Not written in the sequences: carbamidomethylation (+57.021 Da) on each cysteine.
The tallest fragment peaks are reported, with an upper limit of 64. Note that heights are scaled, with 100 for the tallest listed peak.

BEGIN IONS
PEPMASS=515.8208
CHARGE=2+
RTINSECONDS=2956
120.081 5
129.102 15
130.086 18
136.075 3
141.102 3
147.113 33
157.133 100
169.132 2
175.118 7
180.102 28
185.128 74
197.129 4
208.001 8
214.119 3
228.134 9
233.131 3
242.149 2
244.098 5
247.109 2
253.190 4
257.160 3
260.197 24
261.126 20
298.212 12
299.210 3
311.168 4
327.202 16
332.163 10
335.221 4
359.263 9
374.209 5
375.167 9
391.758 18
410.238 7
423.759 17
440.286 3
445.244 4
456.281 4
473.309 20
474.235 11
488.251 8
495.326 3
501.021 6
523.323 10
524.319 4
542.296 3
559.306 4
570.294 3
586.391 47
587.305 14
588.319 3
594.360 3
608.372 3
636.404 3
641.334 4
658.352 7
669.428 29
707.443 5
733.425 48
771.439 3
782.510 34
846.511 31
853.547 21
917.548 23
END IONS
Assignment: LALM[+15.9949]LNVLK
Match probability: 0.99
Formula: C47H87N11O12S; Calculated monoisotopic mass: 1029.6256 Da; Error: +1.4 ppm; Share of listed intensity explained: 81%; Bond coverage: 8 of 8; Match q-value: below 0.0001; Neutral mass: 1029.627 Da; Residues the ladder does not order: none
Labelled peaks: 147.113 y1; 260.197 y2; 359.263 y3; 473.309 y4; 586.391 y5; 733.425 y6; 846.511 y7; 423.759 y7++; 917.548 y8; 185.128 b2; 298.212 b3; 445.244 b4; 771.439 b7; 129.102 y1-H2O; 130.086 y1-NH3; 456.281 y4-NH3; 669.428 y6-CH4SO; 782.510 y7-CH4SO; 391.758 y7-CH4SO++; 853.547 y8-CH4SO; 608.372 b6-CH4SO; 707.443 b7-CH4SO; 157.133 a2; 214.119 NV internal; 228.134 LN internal; 233.131 LM[+15.9949]-CO internal; 261.126 LM[+15.9949] internal; 327.202 LNV internal; 332.163 ALM[+15.9949] internal; 374.209 LM[+15.9949]L internal; 375.167 M[+15.9949]LN internal; 440.286 LNVL internal; 474.235 M[+15.9949]LNV internal; 488.251 LM[+15.9949]LN internal

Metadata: The peptides come from proteins digested with trypsin. The fragmentation method was HCD, and the measurements were made on Q Exactive.